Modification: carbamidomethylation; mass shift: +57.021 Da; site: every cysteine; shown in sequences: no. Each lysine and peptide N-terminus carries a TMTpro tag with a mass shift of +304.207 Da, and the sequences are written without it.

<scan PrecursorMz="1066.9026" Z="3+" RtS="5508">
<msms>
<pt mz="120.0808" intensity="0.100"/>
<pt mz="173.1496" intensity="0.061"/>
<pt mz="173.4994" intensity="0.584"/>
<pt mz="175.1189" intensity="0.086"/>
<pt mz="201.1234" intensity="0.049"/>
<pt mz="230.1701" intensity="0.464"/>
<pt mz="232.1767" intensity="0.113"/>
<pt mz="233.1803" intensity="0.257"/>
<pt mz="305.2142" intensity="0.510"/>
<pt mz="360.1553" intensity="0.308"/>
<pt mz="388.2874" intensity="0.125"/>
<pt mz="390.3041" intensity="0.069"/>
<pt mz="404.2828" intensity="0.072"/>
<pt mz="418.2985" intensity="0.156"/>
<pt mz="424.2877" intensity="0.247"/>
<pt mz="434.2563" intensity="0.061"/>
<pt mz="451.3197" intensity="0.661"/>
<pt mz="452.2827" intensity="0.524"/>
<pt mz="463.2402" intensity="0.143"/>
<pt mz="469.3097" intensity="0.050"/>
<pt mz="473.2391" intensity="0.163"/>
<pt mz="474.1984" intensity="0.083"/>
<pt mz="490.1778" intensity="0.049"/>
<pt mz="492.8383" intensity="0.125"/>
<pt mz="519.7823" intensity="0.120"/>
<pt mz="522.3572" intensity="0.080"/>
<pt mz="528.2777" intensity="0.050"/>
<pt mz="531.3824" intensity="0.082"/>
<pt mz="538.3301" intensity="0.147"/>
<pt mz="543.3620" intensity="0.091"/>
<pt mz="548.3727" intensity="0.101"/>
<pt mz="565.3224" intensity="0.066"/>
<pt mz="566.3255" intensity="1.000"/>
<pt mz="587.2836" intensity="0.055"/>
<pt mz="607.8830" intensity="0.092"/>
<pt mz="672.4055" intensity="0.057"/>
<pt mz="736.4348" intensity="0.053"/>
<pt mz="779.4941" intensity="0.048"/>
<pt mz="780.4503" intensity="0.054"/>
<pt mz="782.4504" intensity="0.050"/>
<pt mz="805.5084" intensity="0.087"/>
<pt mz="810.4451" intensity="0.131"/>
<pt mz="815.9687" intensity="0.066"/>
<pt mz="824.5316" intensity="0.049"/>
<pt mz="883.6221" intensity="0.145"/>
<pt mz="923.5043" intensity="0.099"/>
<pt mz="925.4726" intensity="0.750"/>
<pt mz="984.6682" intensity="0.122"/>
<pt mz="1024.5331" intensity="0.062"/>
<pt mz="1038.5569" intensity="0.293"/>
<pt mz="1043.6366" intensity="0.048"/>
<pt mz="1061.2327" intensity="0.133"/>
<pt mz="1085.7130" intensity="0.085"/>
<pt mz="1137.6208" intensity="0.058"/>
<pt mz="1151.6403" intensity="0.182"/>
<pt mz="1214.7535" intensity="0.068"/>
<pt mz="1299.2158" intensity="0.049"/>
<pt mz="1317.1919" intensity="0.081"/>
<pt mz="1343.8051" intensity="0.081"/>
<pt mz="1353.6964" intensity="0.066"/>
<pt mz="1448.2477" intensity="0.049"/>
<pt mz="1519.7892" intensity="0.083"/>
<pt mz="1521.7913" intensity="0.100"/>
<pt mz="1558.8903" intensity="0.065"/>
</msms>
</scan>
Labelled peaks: [(451.3197, "y1 +K"), (883.6221, "y2 +K"), (984.6682, "y3 +T"), (492.8383, "y3^2+"), (1085.7130, "y4 +T"), (543.3620, "y4^2+"), (1214.7535, "y5 +E"), (607.8830, "y5^2+"), (1343.8051, "y6 +E"), (672.4055, "y6^2+"), (736.4348, "y7^2+ +Q"), (1558.8903, "y8 +S"), (923.5043, "y11^2+ +SEA"), (1024.5331, "y13^2+ +SD"), (1137.6208, "y15^2+ +LI"), (1317.1919, "y18^2+ +PFD"), (452.2827, "b1 +F"), (566.3255, "b2 +N"), (810.4451, "b4 +PF"), (925.4726, "b5 +D"), (1038.5569, "b6 +L"), (1151.6403, "b7 +I"), (1353.6964, "b9 +SD"), (424.2877, "a1"), (538.3301, "a2"), (782.4504, "a4"), (1061.2327, "prec-NH3^3+"), (201.1234, "int IS"), (360.1553, "int PFD"), (473.2391, "int PFDL"), (474.1984, "int NPFD"), (120.0808, "imm F"), (305.2142, "tag ion")]
Possible sequences: {"FNPFDLISDSEASQEETTKK": 0.99}
Intensity explained: 66% | Bond coverage: 15 of 19 | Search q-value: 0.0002 | Source protein: Protein piccolo (Pclo, Q9JKS6) | Protein positions: 169-188 | Organism: Rattus norvegicus | Measured neutral mass: 3197.686 Da

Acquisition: Organism of origin: Rattus norvegicus. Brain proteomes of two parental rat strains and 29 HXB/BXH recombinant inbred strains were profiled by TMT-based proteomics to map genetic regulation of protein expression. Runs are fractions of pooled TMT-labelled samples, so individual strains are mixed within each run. Sample details: material: whole brain. The proteins underwent trypsin digestion. Which instrument and fragmentation? Orbitrap Fusion and HCD.